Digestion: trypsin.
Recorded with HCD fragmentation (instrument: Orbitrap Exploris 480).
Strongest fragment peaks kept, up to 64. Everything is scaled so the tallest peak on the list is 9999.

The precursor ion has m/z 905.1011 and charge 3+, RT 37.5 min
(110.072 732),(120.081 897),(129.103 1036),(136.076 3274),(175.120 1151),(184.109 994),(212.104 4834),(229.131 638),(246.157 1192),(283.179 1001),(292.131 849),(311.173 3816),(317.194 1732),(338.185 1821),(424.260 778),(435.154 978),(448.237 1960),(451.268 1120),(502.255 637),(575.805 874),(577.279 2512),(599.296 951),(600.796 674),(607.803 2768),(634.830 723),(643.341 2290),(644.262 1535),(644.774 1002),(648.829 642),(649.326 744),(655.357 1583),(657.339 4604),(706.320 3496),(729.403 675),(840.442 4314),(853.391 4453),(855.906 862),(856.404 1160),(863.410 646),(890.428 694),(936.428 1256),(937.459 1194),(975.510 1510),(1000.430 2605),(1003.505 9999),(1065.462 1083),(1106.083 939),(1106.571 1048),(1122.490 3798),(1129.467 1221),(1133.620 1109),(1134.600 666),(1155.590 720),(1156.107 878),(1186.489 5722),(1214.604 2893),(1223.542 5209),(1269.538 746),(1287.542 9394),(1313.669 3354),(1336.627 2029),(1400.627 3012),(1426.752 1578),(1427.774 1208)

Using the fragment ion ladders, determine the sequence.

Precursor m/z 905.1011 at 3+ works out to 2712.281 Da neutral mass.

From the C-terminus, the y series, with water plus one proton (19.018) as its origin:
y1 175.120: +156.102 = R
y2 246.157: +71.037 = A
y3 317.194: +71.037 = A
y4 448.237: +131.043 = M
y5 577.279: +129.042 = E
y6 706.320: +129.041 = E
y7 853.391: +147.071 = F
y8 1000.430: +147.039 = M(+15.99)
y9 1129.467: +129.037 = E
y10 1186.489: +57.022 = G
y11 1287.542: +101.053 = T
y12 1400.627: +113.085 = L/I
Between the last y ion and the whole peptide (MH+): 1312.66 = unidentified residues

b-ion series, N-terminus onward, starting at 1.007 (a proton):
b? 338.185: +337.178 = unidentified residues
b? 451.268: +113.083 = L/I
b? 655.357: +204.089 = a gap that fits F + G (order open)
b? 840.442: +185.085 = a gap that fits A + N, or G + Q (order open)
b? 1003.505: +163.063 = Y
b? 1214.604: +211.099 = a gap that fits N + P (order open)
b? 1313.669: +99.065 = V
b? 1426.752: +113.083 = L/I

These steps get as far as <337.178>L<204.089><185.085>Y<211.099>VLTGEM[Oxidation]FEEMAAR, leaving the gaps open. Read L as L or I.

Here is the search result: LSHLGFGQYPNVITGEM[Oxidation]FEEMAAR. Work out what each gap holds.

- LSH: calculated 337.175, observed 337.178
- GF: calculated 204.090, observed 204.089
- GQ: calculated 185.080, observed 185.085
- PN: calculated 211.096, observed 211.099
Whole peptide: calculated 2712.268 Da, measured 2712.281.

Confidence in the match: secure, 99%
Marked peaks: 175.120: y1, 246.157: y2, 317.194: y3, 448.237: y4, 577.279: y5, 706.320: y6, 853.391: y7, 1000.430: y8, 1129.467: y9, 1186.489: y10, 1287.542: y11, 1400.627: y12, 855.906: y15 2+, 338.185: b3, 451.268: b4, 655.357: b6, 840.442: b8, 1003.505: b9, 502.255: b9 2+, 1214.604: b11, 607.803: b11 2+, 1313.669: b12, 657.339: b12 2+, 1426.752: b13, 229.131: y2-NH3, 936.428: y8-CH4SO, 1122.490: y10-CH4SO, 1223.542: y11-CH4SO, 1269.538: y11-H2O, 1336.627: y12-CH4SO, 599.296: b11-NH3 2+, 648.829: b12-NH3 2+, 975.510: a9, 184.109: internal PN-CO, 212.104: internal PN, 292.131: internal QY, 311.173: internal PNV, 424.260: internal PNVI, 435.154: internal TGEM[Oxidation], 110.072: immonium H, 120.081: immonium F, 136.076: immonium Y, 649.326: b12-NH3 2+ iso1, 856.404: y15 2+ iso1